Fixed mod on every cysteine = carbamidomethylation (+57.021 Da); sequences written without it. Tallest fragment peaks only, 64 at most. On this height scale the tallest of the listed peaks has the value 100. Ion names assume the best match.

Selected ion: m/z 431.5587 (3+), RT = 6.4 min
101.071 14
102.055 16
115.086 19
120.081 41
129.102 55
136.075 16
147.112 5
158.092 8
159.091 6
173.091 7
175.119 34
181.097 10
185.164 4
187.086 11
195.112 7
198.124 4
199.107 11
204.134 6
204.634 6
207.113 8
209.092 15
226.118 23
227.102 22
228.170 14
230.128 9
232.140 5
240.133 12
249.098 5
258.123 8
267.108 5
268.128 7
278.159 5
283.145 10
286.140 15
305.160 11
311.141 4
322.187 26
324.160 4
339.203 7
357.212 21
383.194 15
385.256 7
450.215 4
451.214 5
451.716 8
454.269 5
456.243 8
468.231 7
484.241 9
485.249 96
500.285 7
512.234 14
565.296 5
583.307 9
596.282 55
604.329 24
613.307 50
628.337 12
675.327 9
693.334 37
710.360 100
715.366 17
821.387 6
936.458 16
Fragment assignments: imm(Q) = 101.071, imm(E) = 102.055, imm(F) = 120.081, imm(Y) = 136.075, y1-17 = 158.092, y1 = 175.119, int. PQ-28 = 198.124, int. EP-28 = 199.107, int. EP-18 = 209.092, int. PQ = 226.118, int. EP = 227.102, b2 = 228.170, int. YF-28 = 283.145, y2-17 = 305.160, int. YF = 311.141, y2 = 322.187, b3-18 = 339.203, b3 = 357.212, b4 = 454.269, int. KEPE = 484.241, y3 = 485.249, b5-18 = 565.296, b5 = 583.307, y4-17 = 596.282, y4 = 613.307, y5-17 = 693.334, y5 = 710.360, y6-18 = 821.387, y7 = 936.458
Best match: VKEPEPQYFR - secure
Mods: none | Monoisotopic mass: 1291.6561 Da | Precursor mass error: -1.4 ppm | Explained intensity: 66% | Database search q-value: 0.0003 | Order not shown by the fragments: V1-K2

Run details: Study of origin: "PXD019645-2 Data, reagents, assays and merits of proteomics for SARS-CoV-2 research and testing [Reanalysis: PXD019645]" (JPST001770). The protease here was trypsin. Which instrument? Orbitrap Fusion Lumos.